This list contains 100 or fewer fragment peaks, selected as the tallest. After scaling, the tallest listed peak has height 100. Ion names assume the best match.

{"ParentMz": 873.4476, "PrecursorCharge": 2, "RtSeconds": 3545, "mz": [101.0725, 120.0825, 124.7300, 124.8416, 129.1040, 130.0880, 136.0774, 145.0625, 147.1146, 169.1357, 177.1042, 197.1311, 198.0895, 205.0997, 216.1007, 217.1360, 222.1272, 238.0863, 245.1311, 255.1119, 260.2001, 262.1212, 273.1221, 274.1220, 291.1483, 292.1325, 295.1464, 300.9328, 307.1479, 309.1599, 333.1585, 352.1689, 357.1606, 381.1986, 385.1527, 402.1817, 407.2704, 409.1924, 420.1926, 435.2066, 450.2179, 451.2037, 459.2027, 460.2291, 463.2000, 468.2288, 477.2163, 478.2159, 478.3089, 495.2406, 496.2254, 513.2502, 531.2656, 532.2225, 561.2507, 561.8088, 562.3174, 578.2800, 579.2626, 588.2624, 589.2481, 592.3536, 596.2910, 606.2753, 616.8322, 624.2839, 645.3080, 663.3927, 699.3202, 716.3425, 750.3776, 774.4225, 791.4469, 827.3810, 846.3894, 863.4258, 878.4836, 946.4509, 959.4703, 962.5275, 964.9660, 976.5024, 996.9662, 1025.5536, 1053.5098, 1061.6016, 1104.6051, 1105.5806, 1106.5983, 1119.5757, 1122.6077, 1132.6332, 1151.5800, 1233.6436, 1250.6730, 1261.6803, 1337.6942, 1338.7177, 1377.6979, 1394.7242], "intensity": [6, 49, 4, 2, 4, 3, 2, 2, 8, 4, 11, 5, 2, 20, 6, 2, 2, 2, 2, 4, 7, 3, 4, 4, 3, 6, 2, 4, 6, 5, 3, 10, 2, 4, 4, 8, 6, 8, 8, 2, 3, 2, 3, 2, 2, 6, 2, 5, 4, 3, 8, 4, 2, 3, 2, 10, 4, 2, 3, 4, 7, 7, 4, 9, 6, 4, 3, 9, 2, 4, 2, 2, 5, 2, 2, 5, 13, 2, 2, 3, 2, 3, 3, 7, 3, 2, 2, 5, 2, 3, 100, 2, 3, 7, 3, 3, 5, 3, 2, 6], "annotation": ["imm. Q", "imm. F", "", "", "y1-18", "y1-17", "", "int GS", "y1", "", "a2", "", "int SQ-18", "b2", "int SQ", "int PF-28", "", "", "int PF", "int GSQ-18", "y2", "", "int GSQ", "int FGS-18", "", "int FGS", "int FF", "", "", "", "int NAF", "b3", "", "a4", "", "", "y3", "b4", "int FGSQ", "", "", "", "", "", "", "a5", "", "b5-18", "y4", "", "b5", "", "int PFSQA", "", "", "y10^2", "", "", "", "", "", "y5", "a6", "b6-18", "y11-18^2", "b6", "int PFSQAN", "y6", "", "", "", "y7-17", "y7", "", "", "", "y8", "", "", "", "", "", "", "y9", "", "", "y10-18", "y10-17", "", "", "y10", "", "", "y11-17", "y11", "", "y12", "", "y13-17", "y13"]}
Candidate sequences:
1. GFFGSQPFSQANAFLK (0.99)
PTMs: none | Explained intensity: 72% | Bonds covered: 14 of 15 | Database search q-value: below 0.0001 | Protein: Uracil-DNA glycosylase (ung, A0AB35FYL4) | Location: 193-208 | Observed mass: 1744.881 Da
Likely co-fragmented peptide: IGDSIEAVVISNVTSDK, 2+, precursor 873.97. Ions: 750.3776: y7, 962.5275: y9, 1061.6016: y10, 1132.6332: y11, 1261.6803: y12

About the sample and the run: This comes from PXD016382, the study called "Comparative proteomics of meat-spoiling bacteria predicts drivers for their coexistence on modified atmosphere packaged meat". Sample details: material: bacterial cells; medium: meat simulation medium; time: exponential growth phase. Protein cleavage by trypsin. Note that the data were acquired on Q Exactive HF-X with HCD fragmentation.